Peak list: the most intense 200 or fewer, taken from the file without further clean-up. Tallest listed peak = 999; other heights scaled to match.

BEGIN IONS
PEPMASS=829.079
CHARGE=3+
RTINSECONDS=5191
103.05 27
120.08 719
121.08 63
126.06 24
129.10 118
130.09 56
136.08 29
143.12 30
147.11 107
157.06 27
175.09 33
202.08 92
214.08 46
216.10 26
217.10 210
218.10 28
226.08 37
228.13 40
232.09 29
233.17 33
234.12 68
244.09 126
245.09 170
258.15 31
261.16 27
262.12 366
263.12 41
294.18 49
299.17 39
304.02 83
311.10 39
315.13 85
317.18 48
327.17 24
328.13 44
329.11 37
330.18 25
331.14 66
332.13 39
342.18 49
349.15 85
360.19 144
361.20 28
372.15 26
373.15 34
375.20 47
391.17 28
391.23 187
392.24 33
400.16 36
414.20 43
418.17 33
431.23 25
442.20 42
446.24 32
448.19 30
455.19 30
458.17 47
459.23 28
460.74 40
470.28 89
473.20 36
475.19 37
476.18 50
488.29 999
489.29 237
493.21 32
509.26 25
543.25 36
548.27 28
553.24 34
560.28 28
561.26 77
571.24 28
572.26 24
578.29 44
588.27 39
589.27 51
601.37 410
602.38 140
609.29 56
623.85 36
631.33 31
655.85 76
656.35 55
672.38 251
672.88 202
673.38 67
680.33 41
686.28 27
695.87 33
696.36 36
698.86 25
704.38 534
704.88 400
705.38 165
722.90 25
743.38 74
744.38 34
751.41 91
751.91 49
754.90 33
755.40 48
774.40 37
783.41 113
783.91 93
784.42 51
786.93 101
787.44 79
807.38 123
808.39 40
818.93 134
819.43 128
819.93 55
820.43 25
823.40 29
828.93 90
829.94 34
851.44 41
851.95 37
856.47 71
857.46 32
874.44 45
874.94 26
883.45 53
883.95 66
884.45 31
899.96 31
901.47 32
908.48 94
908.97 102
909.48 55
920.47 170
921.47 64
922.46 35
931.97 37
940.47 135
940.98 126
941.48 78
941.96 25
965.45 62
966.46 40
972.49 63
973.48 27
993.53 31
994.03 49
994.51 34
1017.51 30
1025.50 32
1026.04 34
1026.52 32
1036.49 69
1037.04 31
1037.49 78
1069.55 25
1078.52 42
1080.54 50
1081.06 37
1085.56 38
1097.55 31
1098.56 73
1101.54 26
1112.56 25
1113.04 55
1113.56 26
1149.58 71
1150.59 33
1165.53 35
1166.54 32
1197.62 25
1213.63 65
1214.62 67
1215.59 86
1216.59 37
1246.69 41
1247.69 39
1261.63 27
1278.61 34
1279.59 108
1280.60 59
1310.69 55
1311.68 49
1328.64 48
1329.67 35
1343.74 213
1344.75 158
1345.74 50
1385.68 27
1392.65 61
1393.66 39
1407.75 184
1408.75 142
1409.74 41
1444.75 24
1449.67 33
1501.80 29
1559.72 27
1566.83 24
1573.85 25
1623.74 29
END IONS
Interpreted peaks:
- 147.11: y1+
- 294.18: y2+
- 391.23: y3+
- 488.29: y4+
- 601.37: y5+
- 1213.63: y10+
- 1310.69: y11+
- 655.85: y11++
- 1407.75: y12+
- 704.38: y12++
- 754.90: y13++
- 783.41: y14++
- 818.93: y15++
- 883.45: y16++
- 940.47: y17++
- 1112.56: y21++
- 262.12: b2+
- 349.15: b3+
- 493.21: b5+
- 129.10: y1-H2O+
- 130.09: y1-NH3+
- 470.28: y4-H2O+
- 1246.69: y11-CH4SO+
- 623.85: y11-CH4SO++
- 1343.74: y12-CH4SO+
- 672.38: y12-CH4SO++
- 695.87: y12-NH3++
- 722.90: y13-CH4SO++
- 751.41: y14-CH4SO++
- 786.93: y15-CH4SO++
- 874.44: y16-H2O++
- 908.48: y17-CH4SO++
- 931.97: y17-NH3++
- 245.09: b2-NH3+
- 331.14: b3-H2O+
- 332.13: b3-NH3+
- 418.17: b4-H2O+
- 475.19: b5-H2O+
- 476.18: b5-NH3+
- 589.27: b6-NH3+
- 234.12: a2+
- 823.40: p-NH3+++
- 202.08: internal NS
- 214.08: internal SSG-H2O
- 216.10: internal NE-CO
- 226.08: internal NE-H2O
- 228.13: internal IN
- 232.09: internal SSG
- 244.09: internal NE
- 258.15: internal SGI
- 315.13: internal NEA
- 327.17: internal AGTP
- 342.18: internal PPF
- 372.15: internal NEAG
- 414.20: internal GINE
- 120.08: immonium F
- 121.08: immonium F isotope
- 263.12: b2+ isotope
- 392.24: y3+ isotope
- 489.29: y4+ isotope
- 602.38: y5+ isotope
- 656.35: y11++ isotope
- 672.88: y12-CH4SO++ isotope
- 673.38: y12-CH4SO++ 2nd isotope
- 696.36: y12-NH3++ isotope
- 704.88: y12++ isotope
- 705.38: y12++ 2nd isotope
- 751.91: y14-CH4SO++ isotope
- 755.40: y13++ isotope
- 783.91: y14++ isotope
- 819.43: y15++ isotope
- 819.93: y15++ 2nd isotope
- 874.94: y16-H2O++ isotope
- 883.95: y16++ isotope
- 884.45: y16++ 2nd isotope
- 908.97: y17-CH4SO++ isotope
- 909.48: y17-CH4SO++ 2nd isotope
- 940.98: y17++ isotope
- 941.48: y17++ 2nd isotope
- 1247.69: y11-CH4SO+ isotope
- 1311.68: y11+ isotope
- 1344.75: y12-CH4SO+ isotope
- 1345.74: y12-CH4SO+ 2nd isotope
- 1408.75: y12+ isotope
- 1409.74: y12+ 2nd isotope
Candidates:
  FNSSGINEAGTPPPRPM(ox)DIPPFK (99%)
Modified residues: oxidation on M17
Cleavages seen: 16 of 22
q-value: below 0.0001
Protein: Ubiquinol cytochrome c oxidoreductase (petA, A0AAI8MKN1)
Position in protein: 123-145
Species: Helicobacter cinaedi
Measured neutral mass: 2484.215 Da
Order not shown by the fragments: F1-N2, S4-G5, P14-D18

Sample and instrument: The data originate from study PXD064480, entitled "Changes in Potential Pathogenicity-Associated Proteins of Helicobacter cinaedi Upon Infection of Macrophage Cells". Source organism: Helicobacter cinaedi CCUG 18818 = ATCC BAA-847. Experimental condition: strain: ATCC BAA-847. The protease here was trypsin. Analysis was carried out on Q Exactive HF.